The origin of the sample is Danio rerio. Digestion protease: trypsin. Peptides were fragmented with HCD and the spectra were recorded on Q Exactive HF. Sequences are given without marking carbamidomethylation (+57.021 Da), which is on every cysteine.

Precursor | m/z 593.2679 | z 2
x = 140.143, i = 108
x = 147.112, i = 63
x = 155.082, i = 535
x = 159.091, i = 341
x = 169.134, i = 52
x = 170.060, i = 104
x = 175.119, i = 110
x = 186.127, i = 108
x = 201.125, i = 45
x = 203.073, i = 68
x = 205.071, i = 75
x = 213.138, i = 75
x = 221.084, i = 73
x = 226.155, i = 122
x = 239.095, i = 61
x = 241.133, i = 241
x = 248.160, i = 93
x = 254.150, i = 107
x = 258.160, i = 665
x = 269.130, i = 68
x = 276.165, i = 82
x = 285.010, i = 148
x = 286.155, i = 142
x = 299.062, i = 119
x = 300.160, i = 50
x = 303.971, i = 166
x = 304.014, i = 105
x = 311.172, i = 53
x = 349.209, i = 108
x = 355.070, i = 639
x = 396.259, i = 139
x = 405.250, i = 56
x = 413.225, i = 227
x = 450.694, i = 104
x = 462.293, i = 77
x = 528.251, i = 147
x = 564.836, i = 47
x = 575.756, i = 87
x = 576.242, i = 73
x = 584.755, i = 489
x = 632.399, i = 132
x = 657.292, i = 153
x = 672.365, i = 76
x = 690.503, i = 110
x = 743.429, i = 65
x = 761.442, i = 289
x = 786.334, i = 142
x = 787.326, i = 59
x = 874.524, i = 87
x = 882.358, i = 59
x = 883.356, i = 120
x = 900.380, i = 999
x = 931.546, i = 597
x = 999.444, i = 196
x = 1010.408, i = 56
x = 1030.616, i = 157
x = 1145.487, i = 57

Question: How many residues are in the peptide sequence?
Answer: 9 amino acid residues.

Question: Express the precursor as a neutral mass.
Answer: 1184.521 Da, from (m/z − 1.00728) × 2.

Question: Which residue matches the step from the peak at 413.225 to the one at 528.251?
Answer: The difference is 115.026, which corresponds to aspartate (D), residue mass 115.027.

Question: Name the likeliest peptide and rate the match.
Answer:
#1 WVNEEDHTR (99%)

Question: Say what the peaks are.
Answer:
immonium W: 159.091
y1: 175.119
a2: 258.160
y2: 276.165
b2: 286.155
y3: 413.225
y7(2+): 450.694
y4: 528.251
p-NH3(2+): 584.755
y5: 657.292
y6: 786.334
y7-H2O: 882.358
y7-NH3: 883.356
y7: 900.380
y8: 999.444